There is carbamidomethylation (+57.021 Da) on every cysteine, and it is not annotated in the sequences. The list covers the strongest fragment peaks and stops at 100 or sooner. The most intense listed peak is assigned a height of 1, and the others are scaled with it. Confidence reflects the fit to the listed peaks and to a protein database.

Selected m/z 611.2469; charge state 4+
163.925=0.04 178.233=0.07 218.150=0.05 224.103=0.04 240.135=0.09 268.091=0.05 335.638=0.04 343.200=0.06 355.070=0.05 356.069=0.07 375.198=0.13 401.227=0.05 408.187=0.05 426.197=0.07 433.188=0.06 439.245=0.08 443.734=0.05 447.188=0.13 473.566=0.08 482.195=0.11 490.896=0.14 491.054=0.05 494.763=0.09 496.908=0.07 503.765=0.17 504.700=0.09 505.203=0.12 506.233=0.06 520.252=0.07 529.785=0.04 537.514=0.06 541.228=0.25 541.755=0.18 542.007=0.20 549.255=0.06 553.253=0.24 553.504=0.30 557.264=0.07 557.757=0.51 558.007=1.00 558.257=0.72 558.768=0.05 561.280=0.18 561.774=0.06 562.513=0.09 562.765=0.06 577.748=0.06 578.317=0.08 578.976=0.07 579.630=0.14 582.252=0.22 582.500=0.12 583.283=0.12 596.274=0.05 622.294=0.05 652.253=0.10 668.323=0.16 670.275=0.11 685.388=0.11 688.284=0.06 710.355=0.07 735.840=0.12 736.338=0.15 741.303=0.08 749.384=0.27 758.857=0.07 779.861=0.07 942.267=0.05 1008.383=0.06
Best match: EGKEDEAS[+79.9663]T[+79.9663]DVDEKPKETM[+15.9949]K
Assignment confidence: 90%
Mods: phosphorylation on S8, phosphorylation on T9 and oxidation on M19 | Chemical formula: C92H154N24O47P2S | Theoretical neutral mass: 2440.9594 Da | Error: -0.4 ppm | Intensity explained: 22% | Cleavages seen: 7 of 19 | Source protein: Monocarboxylate transporter 1 (Slc16a1, P53986) | Residues: 454-473 | Order taken from the database: E1-E6, A7-S8, D10-V11, P15-K20
Annotation: 335.64 is b6-H2O 2+, 343.20 is y6-CH4SO 2+, 375.20 is y6 2+, 426.20 is b4-H2O, 439.25 is y7 2+, 494.76 is y8-H2O 2+, 503.77 is y8 2+, 506.23 is y12 3+, 541.23 is b5-H2O, 561.28 is y9 2+, 668.32 is y11 2+, 670.28 is b6-H2O, 685.39 is y6-CH4SO, 688.28 is b6, 741.30 is b7-H2O, 749.38 is y6

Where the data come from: The sample analysed here came from Mus musculus. Mice were injected in the cortex or striatum with mouse alpha-synuclein preformed fibrils (PFFs) or monomeric alpha-synuclein as control to model early synucleinopathy. Phosphoproteomics of sensorimotor cortex homogenates 3 months post-injection compares PFF- versus monomer-injected animals for each injection site. Recorded for this sample: strain: C57; material: sensorimotor cortex homogenate; treatment: alpha-synuclein preformed fibrils; time: 3 months post-injection; extract: phosphopeptide enrichment (PolyMAC). Proteins were cut into peptides with trypsin. Run on Orbitrap Fusion Lumos, fragmented with HCD.